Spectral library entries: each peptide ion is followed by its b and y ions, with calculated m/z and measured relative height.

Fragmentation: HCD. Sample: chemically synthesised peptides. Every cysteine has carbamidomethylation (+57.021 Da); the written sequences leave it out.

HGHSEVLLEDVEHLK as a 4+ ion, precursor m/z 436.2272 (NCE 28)
peak(147.113, 36) = y_1
peak(260.197, 27) = y_2
peak(274.614, 56) = b_5²⁺
peak(313.187, 21) = y_5²⁺
peak(324.148, 54) = b_6²⁺
peak(370.701, 25) = y_6²⁺
peak(380.690, 100) = b_7²⁺
peak(397.256, 21) = y_3
peak(437.233, 28) = b_8²⁺
peak(526.298, 53) = y_4
peak(548.221, 21) = b_5
peak(559.267, 39) = b_10²⁺
peak(625.367, 26) = y_5
peak(647.290, 44) = b_6
peak(740.394, 52) = y_6
peak(760.374, 41) = b_7
peak(869.436, 30) = y_7

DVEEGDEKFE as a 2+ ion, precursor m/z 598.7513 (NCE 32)
peak(148.060, 29) = y_1
peak(215.103, 100) = b_2
peak(295.129, 21) = y_2
peak(334.150, 1) = y_5²⁺
peak(344.145, 30) = b_3
peak(362.661, 3) = y_6²⁺
peak(423.224, 37) = y_3
peak(473.188, 6) = b_4
peak(541.238, 5) = y_9²⁺
peak(552.266, 32) = y_4
peak(645.236, 1) = b_6
peak(667.293, 10) = y_5
peak(724.315, 60) = y_6
peak(774.279, 3) = b_7
peak(853.357, 37) = y_7
peak(902.374, 1) = b_8
peak(982.400, 48) = y_8
peak(1049.442, 6) = b_9

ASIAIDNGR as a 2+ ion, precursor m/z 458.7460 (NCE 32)
peak(159.076, 8) = b_2
peak(175.119, 4) = y_1
peak(231.109, 1) = y_4²⁺
peak(232.140, 2) = y_2
peak(272.160, 16) = b_3
peak(287.651, 2) = y_5²⁺
peak(323.169, 1) = y_6²⁺
peak(343.198, 8) = b_4
peak(346.183, 38) = y_3
peak(379.711, 1) = y_7²⁺
peak(423.227, 1) = y_8²⁺
peak(456.282, 1) = b_5
peak(461.210, 34) = y_4
peak(574.294, 56) = y_5
peak(645.331, 100) = y_6
peak(758.416, 12) = y_7
peak(845.448, 2) = y_8

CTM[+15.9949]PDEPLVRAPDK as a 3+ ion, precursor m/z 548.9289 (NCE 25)
peak(147.113, 6) = y_1
peak(262.086, 19) = b_2
peak(343.203, 1) = y_6²⁺
peak(359.193, 1) = y_3
peak(409.121, 16) = b_3
peak(448.272, 12) = y_8²⁺
peak(512.793, 13) = y_9²⁺
peak(570.306, 5) = y_10²⁺
peak(618.833, 100) = y_11²⁺
peak(621.201, 4) = b_5
peak(685.399, 3) = y_6
peak(692.350, 41) = y_12²⁺
peak(742.874, 4) = y_13²⁺
peak(749.837, 3) = b_13²⁺
peak(750.243, 4) = b_6
peak(895.536, 5) = y_8

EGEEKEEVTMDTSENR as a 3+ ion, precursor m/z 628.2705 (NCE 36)
peak(175.119, 17) = y_1
peak(187.071, 7) = b_2
peak(289.162, 22) = y_2
peak(316.114, 3) = b_3
peak(418.204, 16) = y_3
peak(445.157, 3) = b_4
peak(505.237, 37) = y_4
peak(573.251, 4) = b_5
peak(606.284, 85) = y_5
peak(702.294, 6) = b_6
peak(721.311, 100) = y_6
peak(831.337, 18) = b_7
peak(852.352, 53) = y_7
peak(930.405, 12) = b_8
peak(953.399, 32) = y_8
peak(1031.453, 4) = b_9
peak(1052.468, 3) = y_9

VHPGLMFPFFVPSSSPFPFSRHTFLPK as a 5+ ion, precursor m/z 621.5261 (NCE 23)
peak(147.113, 2) = y_1
peak(237.135, 6) = b_2
peak(244.166, 6) = y_2
peak(318.170, 1) = b_6²⁺
peak(357.250, 3) = y_3
peak(378.214, 1) = y_9³⁺
peak(391.209, 1) = b_4
peak(391.705, 12) = b_7²⁺
peak(410.565, 5) = y_10³⁺
peak(440.231, 10) = b_8²⁺
peak(491.938, 15) = y_12³⁺
peak(493.283, 1) = y_8²⁺
peak(504.293, 3) = b_5
peak(513.765, 6) = b_9²⁺
peak(520.949, 4) = y_13³⁺
peak(549.960, 1) = y_14³⁺
peak(566.817, 1) = y_9²⁺
peak(587.299, 12) = b_10²⁺
peak(611.321, 100) = y_16³⁺
peak(615.343, 31) = y_10²⁺
peak(635.333, 19) = b_6
peak(636.834, 6) = b_11²⁺
peak(644.344, 10) = y_17³⁺
peak(688.877, 4) = y_11²⁺
peak(737.404, 25) = y_12²⁺
peak(742.390, 3) = y_19³⁺
peak(772.392, 2) = b_14²⁺
peak(774.741, 12) = y_20³⁺
peak(780.920, 4) = y_13²⁺
peak(782.402, 24) = b_7
peak(824.436, 7) = y_14²⁺
peak(867.952, 5) = y_15²⁺
peak(916.478, 20) = y_16²⁺
peak(966.012, 2) = y_17²⁺
peak(1026.523, 4) = b_9
peak(1173.591, 4) = b_10
peak(1272.660, 2) = b_11

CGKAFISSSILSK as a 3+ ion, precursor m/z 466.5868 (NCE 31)
peak(147.113, 38) = y_1
peak(218.059, 4) = b_2
peak(234.145, 42) = y_2
peak(282.634, 6) = b_5²⁺
peak(339.176, 6) = b_6²⁺
peak(346.154, 4) = b_3
peak(347.229, 38) = y_3
peak(417.191, 15) = b_4
peak(460.313, 11) = y_4
peak(547.345, 38) = y_5
peak(564.260, 91) = b_5
peak(590.850, 3) = y_11²⁺
peak(619.361, 3) = y_12²⁺
peak(634.377, 100) = y_6
peak(677.344, 20) = b_6
peak(721.409, 94) = y_7
peak(764.376, 4) = b_7

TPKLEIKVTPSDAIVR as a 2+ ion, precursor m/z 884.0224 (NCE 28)
peak(175.119, 21) = y_1
peak(199.108, 11) = b_2
peak(327.203, 28) = b_3
peak(440.287, 37) = b_4
peak(458.309, 43) = y_4
peak(569.329, 49) = b_5
peak(682.413, 69) = b_6
peak(720.925, 18) = y_13²⁺
peak(757.420, 58) = y_7
peak(784.972, 94) = y_14²⁺
peak(810.508, 29) = b_7
peak(833.499, 31) = y_15²⁺
peak(858.468, 86) = y_8
peak(909.577, 38) = b_8
peak(957.536, 100) = y_9
peak(1010.624, 24) = b_9
peak(1085.631, 89) = y_10
peak(1198.715, 51) = y_11
peak(1309.736, 20) = b_12
peak(1327.758, 46) = y_12
peak(1440.842, 18) = y_13
peak(1568.937, 7) = y_14

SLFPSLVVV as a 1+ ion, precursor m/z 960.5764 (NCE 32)
peak(201.123, 97) = b_2
peak(217.155, 26) = y_2
peak(316.223, 10) = y_3
peak(348.192, 84) = b_3
peak(445.245, 59) = b_4
peak(532.277, 19) = b_5
peak(613.392, 100) = y_6
peak(645.361, 72) = b_6
peak(744.429, 66) = b_7
peak(760.460, 24) = y_7
peak(843.497, 29) = b_8

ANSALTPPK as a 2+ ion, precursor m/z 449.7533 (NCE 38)
peak(147.113, 14) = y_1
peak(186.087, 15) = b_2
peak(244.166, 37) = y_2
peak(273.119, 6) = b_3
peak(341.218, 100) = y_3
peak(357.213, 4) = y_7²⁺
peak(442.266, 11) = y_4
peak(555.350, 4) = y_5
peak(626.387, 3) = y_6
peak(713.419, 7) = y_7

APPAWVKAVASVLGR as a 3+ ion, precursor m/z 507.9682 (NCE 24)
peak(169.097, 16) = b_2
peak(175.119, 1) = y_1
peak(232.140, 1) = y_2
peak(266.150, 1) = b_3
peak(301.685, 1) = y_6²⁺
peak(337.187, 1) = b_4
peak(345.224, 2) = y_3
peak(351.219, 1) = y_7²⁺
peak(375.719, 1) = b_7²⁺
peak(386.737, 1) = y_8²⁺
peak(411.237, 1) = b_8²⁺
peak(444.293, 1) = y_4
peak(450.785, 1) = y_9²⁺
peak(460.771, 1) = b_9²⁺
peak(496.290, 1) = b_10²⁺
peak(500.319, 1) = y_10²⁺
peak(523.266, 1) = b_5
peak(531.325, 5) = y_5
peak(593.359, 5) = y_11²⁺
peak(602.362, 6) = y_6
peak(622.335, 1) = b_6
peak(628.877, 4) = y_12²⁺
peak(677.404, 100) = y_13²⁺
peak(701.430, 2) = y_7
peak(725.930, 3) = y_14²⁺
peak(750.430, 1) = b_7
peak(772.468, 4) = y_8
peak(821.467, 1) = b_8
peak(900.562, 2) = y_9
peak(920.535, 1) = b_9
peak(991.572, 1) = b_10
peak(999.631, 1) = y_10
peak(1185.710, 1) = y_11

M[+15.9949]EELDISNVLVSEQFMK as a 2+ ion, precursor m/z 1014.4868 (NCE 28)
peak(147.113, 8) = y_1
peak(277.085, 47) = b_2
peak(278.153, 12) = y_2
peak(406.128, 77) = b_3
peak(425.222, 8) = y_3
peak(519.212, 31) = b_4
peak(553.280, 8) = y_4
peak(634.239, 71) = b_5
peak(682.323, 12) = y_5
peak(747.323, 33) = b_6
peak(769.355, 92) = y_6
peak(868.423, 41) = y_7
peak(981.507, 81) = y_8
peak(1047.466, 33) = b_9
peak(1080.576, 24) = y_9
peak(1194.619, 25) = y_10
peak(1281.651, 100) = y_11
peak(1394.735, 29) = y_12
peak(1509.762, 27) = y_13
peak(1622.846, 10) = y_14